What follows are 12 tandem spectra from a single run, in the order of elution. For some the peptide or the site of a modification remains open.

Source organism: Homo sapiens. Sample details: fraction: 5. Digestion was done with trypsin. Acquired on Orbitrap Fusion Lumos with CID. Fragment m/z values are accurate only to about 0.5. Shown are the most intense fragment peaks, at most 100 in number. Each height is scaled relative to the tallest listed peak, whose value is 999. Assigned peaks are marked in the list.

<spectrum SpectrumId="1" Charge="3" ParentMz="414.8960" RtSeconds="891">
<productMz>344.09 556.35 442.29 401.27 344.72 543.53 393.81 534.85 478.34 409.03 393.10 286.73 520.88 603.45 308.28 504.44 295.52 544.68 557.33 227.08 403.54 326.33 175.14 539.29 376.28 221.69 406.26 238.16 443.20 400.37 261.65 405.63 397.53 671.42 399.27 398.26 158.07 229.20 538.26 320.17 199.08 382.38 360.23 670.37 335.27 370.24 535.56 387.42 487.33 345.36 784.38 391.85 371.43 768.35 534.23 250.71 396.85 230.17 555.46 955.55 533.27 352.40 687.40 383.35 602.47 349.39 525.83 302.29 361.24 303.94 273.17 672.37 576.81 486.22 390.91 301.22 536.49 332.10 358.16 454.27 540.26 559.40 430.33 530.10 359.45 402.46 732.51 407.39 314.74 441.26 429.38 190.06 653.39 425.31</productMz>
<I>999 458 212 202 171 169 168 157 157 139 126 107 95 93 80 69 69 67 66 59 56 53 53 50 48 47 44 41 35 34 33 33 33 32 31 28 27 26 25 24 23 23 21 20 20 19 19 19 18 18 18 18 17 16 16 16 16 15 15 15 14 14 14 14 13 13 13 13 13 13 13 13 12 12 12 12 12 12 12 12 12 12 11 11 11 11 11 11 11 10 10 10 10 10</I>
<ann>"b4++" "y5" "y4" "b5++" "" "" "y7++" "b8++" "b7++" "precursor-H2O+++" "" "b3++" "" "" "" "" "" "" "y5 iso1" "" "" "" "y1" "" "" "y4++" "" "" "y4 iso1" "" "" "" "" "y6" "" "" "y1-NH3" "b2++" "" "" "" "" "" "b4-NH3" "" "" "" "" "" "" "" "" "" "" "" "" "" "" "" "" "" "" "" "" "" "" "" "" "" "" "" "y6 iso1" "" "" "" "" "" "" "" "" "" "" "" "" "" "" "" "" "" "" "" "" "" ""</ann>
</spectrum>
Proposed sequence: [TMT6plex]-ARDDNPGLR
ID confidence: firm

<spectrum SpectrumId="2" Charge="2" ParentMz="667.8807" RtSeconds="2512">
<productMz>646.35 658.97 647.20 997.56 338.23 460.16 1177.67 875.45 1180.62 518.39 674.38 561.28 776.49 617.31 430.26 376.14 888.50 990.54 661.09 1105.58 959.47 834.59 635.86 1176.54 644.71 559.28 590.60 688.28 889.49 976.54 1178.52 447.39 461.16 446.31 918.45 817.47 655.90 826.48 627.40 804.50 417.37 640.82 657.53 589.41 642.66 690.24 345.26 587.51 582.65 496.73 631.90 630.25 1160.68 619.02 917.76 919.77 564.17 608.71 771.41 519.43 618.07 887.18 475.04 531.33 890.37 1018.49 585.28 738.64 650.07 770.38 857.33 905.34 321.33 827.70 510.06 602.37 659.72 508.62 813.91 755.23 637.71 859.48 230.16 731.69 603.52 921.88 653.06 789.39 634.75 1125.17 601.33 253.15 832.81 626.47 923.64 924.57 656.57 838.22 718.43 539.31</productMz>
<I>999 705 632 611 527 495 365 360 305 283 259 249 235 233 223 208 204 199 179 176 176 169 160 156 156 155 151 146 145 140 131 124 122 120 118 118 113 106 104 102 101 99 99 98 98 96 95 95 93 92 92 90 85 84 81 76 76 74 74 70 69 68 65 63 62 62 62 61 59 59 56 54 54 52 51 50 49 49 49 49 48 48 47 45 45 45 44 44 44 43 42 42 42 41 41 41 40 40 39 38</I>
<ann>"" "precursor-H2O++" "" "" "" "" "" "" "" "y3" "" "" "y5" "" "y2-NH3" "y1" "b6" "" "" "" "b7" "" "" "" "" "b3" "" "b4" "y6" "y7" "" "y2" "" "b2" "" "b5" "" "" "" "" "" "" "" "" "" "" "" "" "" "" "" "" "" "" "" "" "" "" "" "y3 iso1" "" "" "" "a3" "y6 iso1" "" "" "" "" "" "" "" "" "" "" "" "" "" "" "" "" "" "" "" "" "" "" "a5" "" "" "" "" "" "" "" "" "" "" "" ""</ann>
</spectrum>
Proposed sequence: [TMT6plex]-ESLEEAAK[TMT6plex]
ID confidence: firm

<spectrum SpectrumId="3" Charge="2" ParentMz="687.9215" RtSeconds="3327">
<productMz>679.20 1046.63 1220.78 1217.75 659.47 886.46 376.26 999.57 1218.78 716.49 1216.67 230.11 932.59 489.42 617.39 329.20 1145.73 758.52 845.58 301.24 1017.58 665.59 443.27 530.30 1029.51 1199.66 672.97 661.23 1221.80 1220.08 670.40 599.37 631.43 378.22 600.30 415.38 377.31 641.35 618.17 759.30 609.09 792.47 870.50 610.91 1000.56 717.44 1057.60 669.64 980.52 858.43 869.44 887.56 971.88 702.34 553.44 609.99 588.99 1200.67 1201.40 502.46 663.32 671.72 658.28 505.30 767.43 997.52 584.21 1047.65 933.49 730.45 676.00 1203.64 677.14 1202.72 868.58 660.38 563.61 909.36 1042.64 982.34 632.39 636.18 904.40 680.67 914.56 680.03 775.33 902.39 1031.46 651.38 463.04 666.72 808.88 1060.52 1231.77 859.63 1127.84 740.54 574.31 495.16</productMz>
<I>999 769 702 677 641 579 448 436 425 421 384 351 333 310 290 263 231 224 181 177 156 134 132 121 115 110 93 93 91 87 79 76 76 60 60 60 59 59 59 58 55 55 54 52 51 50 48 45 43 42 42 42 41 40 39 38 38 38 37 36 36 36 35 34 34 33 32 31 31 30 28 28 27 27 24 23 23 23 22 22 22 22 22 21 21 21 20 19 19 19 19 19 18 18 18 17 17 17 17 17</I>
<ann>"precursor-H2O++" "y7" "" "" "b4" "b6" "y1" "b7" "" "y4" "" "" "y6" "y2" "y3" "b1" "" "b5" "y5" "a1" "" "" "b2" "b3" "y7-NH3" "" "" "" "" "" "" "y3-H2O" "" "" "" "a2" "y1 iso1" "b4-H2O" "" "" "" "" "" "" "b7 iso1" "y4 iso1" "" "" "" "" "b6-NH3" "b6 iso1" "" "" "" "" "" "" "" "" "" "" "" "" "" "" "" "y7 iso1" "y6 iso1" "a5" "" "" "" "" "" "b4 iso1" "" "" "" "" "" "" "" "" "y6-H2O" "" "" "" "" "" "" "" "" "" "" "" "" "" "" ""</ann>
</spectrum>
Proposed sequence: [TMT6plex]-VNSEVQLK[TMT6plex]
ID confidence: firm

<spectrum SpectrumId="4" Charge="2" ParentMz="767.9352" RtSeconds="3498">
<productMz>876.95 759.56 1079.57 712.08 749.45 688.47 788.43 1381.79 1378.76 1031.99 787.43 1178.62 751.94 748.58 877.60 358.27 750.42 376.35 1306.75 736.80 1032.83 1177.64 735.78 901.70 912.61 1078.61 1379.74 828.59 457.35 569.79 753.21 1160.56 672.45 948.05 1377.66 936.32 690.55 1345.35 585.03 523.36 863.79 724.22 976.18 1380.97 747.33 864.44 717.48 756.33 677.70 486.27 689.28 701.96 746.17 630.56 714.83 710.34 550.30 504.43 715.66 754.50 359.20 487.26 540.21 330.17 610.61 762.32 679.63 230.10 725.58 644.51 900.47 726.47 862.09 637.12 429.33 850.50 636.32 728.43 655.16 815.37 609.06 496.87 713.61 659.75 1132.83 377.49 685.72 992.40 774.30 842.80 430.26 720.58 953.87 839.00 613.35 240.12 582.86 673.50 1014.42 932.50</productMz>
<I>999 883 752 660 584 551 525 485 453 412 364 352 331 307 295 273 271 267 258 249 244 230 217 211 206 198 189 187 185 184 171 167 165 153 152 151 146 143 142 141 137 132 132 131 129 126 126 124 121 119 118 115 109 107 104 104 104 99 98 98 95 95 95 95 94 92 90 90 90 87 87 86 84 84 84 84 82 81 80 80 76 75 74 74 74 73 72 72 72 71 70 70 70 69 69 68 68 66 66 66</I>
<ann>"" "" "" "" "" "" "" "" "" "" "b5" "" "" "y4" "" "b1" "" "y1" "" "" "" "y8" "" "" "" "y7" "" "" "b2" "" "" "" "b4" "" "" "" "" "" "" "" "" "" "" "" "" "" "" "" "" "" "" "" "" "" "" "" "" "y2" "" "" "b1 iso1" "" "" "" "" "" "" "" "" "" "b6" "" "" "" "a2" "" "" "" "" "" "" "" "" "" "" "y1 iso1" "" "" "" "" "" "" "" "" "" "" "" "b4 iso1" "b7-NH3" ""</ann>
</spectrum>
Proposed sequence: [TMT6plex]-QVSQDLMQK[TMT6plex]
ID confidence: firm

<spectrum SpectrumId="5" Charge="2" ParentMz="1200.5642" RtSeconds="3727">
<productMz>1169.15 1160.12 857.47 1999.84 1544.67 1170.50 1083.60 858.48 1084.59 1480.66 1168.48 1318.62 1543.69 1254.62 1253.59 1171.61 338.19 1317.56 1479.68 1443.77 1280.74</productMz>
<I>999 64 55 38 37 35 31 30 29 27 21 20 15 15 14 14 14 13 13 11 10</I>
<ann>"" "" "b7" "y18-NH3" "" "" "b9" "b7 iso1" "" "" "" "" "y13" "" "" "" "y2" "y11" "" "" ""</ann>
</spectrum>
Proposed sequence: [TMT6plex]-GPVSGTEPEPVYSM[Oxidation]EAADYR
ID confidence: tentative

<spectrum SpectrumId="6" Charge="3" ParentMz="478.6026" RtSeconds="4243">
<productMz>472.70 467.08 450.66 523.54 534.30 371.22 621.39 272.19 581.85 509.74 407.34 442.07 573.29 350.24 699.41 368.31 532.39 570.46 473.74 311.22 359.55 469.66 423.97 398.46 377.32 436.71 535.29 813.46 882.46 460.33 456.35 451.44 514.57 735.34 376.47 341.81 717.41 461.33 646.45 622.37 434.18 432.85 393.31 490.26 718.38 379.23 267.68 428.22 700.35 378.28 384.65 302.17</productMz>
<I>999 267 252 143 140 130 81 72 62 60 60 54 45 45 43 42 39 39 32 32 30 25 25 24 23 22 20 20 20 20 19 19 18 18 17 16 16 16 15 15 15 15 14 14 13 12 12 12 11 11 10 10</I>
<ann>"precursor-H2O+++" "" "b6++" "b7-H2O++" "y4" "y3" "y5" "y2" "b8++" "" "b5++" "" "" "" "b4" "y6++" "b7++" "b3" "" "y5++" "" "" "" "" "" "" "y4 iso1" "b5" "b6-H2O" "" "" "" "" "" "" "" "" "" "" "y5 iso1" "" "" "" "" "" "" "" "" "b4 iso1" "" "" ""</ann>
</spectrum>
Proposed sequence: [TMT6plex]-LLNENSYVPR
ID confidence: firm

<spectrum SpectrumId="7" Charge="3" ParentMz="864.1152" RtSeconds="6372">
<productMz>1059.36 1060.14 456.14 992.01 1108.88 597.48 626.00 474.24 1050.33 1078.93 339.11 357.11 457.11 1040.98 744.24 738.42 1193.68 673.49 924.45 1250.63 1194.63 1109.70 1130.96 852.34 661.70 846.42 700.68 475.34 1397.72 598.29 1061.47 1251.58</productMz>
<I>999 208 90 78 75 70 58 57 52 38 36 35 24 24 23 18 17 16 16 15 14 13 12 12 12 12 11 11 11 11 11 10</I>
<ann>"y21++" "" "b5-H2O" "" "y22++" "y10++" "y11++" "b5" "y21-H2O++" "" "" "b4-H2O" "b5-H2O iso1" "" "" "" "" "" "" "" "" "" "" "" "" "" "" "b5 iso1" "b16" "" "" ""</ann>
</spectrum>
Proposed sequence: [Acetyl]-ASSSVPPATVSAATAGPGPGFGFASK[TMT6plex]
ID confidence: tentative

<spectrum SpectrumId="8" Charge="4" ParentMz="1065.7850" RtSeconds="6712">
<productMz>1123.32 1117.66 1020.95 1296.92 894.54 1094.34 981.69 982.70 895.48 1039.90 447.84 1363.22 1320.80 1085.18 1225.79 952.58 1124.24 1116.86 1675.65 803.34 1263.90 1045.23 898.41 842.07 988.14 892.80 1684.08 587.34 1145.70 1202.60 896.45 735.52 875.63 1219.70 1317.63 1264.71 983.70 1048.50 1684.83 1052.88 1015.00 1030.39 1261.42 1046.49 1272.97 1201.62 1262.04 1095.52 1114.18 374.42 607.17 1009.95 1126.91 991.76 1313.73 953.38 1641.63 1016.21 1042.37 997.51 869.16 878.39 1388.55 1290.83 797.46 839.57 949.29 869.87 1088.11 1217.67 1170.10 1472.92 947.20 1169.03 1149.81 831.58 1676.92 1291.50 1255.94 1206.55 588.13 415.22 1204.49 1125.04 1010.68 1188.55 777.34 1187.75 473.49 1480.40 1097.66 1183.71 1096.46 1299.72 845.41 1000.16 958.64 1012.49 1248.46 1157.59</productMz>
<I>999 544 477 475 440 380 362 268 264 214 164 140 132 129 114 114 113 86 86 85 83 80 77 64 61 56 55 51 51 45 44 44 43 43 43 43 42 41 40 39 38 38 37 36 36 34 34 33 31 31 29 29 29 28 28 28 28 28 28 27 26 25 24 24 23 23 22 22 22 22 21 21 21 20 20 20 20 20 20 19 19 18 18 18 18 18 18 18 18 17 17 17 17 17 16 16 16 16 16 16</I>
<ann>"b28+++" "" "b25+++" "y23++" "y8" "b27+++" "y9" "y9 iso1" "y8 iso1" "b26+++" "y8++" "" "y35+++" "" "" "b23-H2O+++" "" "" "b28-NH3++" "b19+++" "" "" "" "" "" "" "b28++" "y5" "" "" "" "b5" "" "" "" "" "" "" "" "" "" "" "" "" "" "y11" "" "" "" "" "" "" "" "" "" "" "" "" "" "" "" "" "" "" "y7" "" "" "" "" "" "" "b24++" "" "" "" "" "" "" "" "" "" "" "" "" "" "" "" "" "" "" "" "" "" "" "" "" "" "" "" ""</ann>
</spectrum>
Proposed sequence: [TMT6plex]-ALIHAPPQRPQDDYSVLFEDTSYADGYSPPLNVAQR
ID confidence: firm

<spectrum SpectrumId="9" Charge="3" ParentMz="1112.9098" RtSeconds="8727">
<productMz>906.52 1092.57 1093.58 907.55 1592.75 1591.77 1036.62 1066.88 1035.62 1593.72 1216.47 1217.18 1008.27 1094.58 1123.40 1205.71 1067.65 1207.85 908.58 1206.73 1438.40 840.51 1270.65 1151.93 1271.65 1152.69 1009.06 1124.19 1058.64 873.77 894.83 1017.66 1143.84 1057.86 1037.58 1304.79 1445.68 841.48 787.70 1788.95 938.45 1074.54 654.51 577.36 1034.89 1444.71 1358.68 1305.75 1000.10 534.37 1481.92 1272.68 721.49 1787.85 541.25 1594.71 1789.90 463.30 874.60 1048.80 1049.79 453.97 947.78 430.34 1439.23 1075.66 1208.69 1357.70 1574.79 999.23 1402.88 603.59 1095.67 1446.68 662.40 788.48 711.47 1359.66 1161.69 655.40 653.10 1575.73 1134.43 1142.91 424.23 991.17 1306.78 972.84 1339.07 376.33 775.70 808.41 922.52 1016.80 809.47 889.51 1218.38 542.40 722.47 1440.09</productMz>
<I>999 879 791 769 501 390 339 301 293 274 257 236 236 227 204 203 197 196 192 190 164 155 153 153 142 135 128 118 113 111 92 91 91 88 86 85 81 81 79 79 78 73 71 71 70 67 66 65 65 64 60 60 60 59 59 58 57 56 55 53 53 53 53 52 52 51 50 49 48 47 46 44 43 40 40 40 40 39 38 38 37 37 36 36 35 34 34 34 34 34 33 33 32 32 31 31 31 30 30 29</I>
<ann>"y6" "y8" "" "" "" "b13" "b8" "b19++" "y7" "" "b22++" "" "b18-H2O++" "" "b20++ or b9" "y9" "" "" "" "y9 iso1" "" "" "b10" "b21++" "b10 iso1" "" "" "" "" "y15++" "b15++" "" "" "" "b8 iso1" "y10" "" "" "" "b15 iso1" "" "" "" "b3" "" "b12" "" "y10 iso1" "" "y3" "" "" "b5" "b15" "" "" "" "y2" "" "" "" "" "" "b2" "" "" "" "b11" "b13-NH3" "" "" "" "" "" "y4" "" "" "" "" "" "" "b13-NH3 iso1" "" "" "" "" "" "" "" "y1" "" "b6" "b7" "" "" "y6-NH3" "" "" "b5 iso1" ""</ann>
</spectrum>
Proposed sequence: [TMT6plex]-SIFGSSNNSFSSFPVSSAVLGEPFQASK[TMT6plex]
ID confidence: firm

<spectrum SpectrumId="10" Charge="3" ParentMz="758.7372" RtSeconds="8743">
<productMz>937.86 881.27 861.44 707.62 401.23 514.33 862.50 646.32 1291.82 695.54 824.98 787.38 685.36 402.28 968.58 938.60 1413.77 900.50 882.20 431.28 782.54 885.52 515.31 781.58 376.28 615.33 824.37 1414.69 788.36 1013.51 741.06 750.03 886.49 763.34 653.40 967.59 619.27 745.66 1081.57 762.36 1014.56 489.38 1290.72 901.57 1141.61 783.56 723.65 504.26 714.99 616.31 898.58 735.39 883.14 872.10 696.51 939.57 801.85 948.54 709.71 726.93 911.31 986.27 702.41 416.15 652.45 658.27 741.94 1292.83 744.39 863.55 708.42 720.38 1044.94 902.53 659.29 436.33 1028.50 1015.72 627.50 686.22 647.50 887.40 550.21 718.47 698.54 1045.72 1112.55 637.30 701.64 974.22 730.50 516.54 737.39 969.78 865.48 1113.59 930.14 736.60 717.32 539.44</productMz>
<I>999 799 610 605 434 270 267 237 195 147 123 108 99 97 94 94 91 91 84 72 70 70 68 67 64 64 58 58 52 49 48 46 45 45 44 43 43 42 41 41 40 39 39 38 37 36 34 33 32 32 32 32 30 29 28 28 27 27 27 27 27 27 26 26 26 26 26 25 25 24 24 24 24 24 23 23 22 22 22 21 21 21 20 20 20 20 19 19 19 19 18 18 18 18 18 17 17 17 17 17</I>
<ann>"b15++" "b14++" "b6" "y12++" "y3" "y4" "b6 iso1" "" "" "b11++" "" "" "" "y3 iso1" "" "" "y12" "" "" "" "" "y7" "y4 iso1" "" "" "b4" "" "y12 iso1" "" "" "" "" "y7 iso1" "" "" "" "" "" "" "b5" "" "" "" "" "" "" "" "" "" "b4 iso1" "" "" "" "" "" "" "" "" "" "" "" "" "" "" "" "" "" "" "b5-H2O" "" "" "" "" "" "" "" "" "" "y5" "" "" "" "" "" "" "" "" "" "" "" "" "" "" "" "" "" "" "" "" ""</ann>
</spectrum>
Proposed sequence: [TMT6plex]-GQEAFVPGFNIEELLPER
ID confidence: firm

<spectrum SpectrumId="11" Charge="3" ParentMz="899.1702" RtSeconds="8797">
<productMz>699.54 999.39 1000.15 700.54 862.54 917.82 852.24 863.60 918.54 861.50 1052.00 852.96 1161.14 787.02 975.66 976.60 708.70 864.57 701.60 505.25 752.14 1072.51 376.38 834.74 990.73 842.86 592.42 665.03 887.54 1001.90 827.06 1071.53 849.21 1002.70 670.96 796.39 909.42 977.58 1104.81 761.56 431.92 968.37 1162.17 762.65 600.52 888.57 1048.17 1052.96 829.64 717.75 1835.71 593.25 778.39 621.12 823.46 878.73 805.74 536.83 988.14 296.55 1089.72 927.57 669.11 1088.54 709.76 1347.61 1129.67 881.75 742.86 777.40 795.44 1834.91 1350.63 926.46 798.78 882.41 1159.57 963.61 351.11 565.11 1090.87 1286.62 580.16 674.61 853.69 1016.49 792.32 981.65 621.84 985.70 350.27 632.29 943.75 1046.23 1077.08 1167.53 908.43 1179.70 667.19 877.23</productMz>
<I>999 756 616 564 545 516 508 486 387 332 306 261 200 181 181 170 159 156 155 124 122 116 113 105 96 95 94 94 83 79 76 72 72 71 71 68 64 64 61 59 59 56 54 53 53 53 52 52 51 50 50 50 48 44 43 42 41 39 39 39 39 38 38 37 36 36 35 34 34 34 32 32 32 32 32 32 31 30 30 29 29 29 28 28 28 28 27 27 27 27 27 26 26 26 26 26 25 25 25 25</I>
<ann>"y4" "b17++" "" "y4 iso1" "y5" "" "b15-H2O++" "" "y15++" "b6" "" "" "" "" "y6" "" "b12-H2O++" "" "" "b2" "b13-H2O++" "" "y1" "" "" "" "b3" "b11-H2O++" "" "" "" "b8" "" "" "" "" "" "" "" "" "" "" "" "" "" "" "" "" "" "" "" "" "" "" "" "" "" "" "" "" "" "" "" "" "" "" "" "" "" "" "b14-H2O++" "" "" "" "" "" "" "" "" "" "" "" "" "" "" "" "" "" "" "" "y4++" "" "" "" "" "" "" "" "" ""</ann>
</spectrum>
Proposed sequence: [TMT6plex]-QFSGPDPLSSTSSSLLYPLIK[TMT6plex]
ID confidence: firm

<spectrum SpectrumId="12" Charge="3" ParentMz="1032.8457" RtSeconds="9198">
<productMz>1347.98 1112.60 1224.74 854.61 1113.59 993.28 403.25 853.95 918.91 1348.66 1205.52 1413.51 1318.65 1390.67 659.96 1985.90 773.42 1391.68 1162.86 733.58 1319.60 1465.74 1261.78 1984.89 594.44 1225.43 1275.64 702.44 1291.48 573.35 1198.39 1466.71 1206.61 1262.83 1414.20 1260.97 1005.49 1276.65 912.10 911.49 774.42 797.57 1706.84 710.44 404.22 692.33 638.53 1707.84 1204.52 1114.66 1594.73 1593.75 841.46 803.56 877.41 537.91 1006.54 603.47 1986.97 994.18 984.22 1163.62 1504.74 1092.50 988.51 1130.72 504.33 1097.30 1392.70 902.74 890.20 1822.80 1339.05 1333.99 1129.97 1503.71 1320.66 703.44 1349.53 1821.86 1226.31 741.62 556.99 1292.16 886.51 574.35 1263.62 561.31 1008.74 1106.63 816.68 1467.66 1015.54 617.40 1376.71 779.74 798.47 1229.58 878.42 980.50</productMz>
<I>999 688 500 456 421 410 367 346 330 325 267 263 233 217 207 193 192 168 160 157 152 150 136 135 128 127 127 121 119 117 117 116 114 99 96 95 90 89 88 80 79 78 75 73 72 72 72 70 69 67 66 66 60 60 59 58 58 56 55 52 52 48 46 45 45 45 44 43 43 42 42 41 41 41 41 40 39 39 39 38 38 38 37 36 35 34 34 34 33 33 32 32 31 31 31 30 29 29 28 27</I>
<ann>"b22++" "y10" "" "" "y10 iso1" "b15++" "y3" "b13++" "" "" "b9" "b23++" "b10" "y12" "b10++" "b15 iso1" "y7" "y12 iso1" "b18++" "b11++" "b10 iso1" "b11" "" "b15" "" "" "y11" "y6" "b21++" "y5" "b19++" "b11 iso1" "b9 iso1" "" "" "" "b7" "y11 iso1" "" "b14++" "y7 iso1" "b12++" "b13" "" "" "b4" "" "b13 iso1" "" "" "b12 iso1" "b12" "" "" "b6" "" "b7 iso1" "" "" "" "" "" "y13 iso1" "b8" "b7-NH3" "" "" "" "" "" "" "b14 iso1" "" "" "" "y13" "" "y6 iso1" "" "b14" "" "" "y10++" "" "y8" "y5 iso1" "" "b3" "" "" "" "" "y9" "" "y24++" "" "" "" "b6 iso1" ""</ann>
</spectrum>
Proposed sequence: [TMT6plex]-DSEMGQQSLLFQIDYPEIAEGIMPR
ID confidence: firm